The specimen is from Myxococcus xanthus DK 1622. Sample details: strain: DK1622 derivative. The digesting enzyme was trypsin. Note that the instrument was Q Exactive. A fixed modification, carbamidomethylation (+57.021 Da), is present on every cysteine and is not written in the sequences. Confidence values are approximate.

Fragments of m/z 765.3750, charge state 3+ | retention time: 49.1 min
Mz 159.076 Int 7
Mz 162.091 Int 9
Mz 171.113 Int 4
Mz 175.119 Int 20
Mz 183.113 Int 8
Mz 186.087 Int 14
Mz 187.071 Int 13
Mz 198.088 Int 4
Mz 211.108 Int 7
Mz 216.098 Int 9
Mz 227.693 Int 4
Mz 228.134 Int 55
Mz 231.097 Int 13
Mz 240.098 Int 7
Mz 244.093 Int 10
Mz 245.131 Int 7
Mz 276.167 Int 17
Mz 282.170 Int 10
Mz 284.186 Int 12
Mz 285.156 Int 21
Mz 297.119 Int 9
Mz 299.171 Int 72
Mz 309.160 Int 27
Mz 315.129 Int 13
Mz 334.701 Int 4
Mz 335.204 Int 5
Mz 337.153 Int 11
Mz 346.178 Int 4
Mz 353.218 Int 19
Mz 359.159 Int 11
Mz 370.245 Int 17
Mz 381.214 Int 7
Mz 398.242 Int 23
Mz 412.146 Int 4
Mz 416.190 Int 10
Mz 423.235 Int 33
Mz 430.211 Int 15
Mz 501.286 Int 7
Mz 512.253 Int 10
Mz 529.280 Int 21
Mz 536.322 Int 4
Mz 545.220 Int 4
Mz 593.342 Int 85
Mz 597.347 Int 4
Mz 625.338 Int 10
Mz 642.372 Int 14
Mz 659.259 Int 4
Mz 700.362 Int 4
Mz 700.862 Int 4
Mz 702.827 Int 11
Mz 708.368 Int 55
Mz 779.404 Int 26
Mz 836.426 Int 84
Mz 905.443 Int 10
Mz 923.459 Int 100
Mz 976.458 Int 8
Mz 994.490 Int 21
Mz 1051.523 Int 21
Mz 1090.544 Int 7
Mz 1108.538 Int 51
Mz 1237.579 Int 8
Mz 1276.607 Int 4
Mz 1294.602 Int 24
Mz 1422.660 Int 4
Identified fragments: y1 +R 175.119 | y2 +T 276.167 | y3 +F 423.235 | y4 +L 536.322 | y5 +G 593.342 | y6 +D 708.368 | y7 +A 779.404 | y8 +G 836.426 | y9 +S 923.459 | y10 +A 994.490 | y11 +G 1051.523 | y12 +G 1108.538 | y13 +E 1237.579 | y14 +G 1294.602 | y15 +Q 1422.660 | b2 +LN 228.134 | b3 +A 299.171 | b4 +V 398.242 | b5 +M 529.280 | y6-17(2+) 346.178 | y9-18 905.443 | y15-18(2+) 702.827 | b2-17 211.108 | b4-17 381.214 | b5-17 512.253 | b6-17 625.338 | a4 370.245 | a5 501.286 | int. AS 159.076 | int. AV 171.113 | int. NA 186.087 | int. GE 187.071 | int. GAS-18 198.088 | int. GAS 216.098 | int. TE 231.097 | int. GEG 244.093 | int. ML 245.131 | int. NAV 285.156 | int. EQG-18 297.119 | int. EQG 315.129 | int. TEQ 359.159
Proposed sequence: LNAVMLTEQGEGGASGADGLFTR [0.99]
Theoretical neutral mass: 2293.1009 Da | Mass error: +1.0 ppm | Matched intensity: 83% | Bond coverage: 19 of 22 | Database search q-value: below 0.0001 | Source protein: Penicillin acylase family protein (MXAN_2906, Q1D8A6) | Residues: 533-555